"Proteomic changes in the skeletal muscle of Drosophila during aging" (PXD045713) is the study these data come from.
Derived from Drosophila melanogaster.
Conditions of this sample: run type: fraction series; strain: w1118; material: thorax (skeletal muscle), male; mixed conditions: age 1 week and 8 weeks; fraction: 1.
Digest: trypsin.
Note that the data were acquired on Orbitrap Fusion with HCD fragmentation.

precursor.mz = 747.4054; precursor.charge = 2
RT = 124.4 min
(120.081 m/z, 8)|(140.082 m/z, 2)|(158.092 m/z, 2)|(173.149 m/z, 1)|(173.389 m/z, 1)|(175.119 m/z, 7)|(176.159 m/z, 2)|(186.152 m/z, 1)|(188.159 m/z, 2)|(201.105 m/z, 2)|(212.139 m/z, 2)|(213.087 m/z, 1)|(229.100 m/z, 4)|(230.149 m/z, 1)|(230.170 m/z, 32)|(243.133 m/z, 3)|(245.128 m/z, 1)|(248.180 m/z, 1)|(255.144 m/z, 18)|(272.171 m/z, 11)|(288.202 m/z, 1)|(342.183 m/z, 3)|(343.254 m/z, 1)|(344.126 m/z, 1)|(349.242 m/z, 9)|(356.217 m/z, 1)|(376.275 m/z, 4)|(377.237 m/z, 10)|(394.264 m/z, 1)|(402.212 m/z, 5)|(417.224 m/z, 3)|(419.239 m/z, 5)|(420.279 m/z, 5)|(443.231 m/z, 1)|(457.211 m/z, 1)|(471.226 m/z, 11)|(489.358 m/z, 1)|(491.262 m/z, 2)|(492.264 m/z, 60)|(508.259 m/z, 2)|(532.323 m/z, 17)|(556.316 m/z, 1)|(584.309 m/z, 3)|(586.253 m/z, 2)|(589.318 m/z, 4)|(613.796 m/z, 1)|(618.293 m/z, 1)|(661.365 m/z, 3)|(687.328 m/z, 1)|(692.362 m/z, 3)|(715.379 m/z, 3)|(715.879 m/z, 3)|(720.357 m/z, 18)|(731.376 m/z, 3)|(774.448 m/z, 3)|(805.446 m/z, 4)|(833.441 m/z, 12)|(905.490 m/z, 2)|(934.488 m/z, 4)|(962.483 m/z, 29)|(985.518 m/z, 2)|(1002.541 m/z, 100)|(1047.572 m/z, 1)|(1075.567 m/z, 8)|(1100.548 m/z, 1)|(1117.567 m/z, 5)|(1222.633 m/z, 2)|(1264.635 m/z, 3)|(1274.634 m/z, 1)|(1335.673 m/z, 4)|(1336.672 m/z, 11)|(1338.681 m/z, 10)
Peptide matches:
1) (+229.16)-FDPMIEIFPR - 0.99
Chemical formula: C68[13C]4H109N14[15N]O17S
Precursor mass error: +0.8 ppm
Bonds covered: 9 of 9
From protein: Innexin inx3 (Inx3, Q9VAS7)
Position in protein: 231-240
Taxon: Drosophila melanogaster
Neutral mass: 1492.796 Da
Order not fixed by the main ion series: none
Peak assignments:
| m/z | ion |
|---|---|
| 1002.541 | y8 |
| 492.264 | b2 |
| 230.170 | intact tag |
| 962.483 | b6 |
| 720.357 | b4 |
| 255.144 | y2-NH3 |
| 532.323 | y4 |
| 833.441 | b5 |
| 471.226 | PMIE internal |
| 272.171 | y2 |
| 377.237 | b1 |
| 349.242 | a1 |
| 120.081 | imm F |
| 1075.567 | b7 |
| 175.119 | y1 |
| 402.212 | y3-NH3 |
| 1117.567 | y9 |
| 419.239 | y3 |
| 229.100 | PM internal |
| 589.318 | b3 |
| 934.488 | a6 |
| 805.446 | a5 |
| 584.309 | PMIEI internal |
| 774.448 | y6 |
| 692.362 | a4 |
| 661.365 | y5 |
| 243.133 | IE internal |
| 731.376 | PMIEIF internal |
| 342.183 | PMI internal |
| 158.092 | y1-NH3 |
| 1222.633 | b8 |
| 905.490 | y7 |
| 201.105 | PM-CO internal |
| 985.518 | y8-NH3 |
| 1047.572 | a7 |
| 344.126 | DPM internal |
| 457.211 | DPMI internal |
| 245.128 | FP internal |
| 1100.548 | y9-NH3 |
| 213.087 | DP internal |
| 356.217 | IEI internal |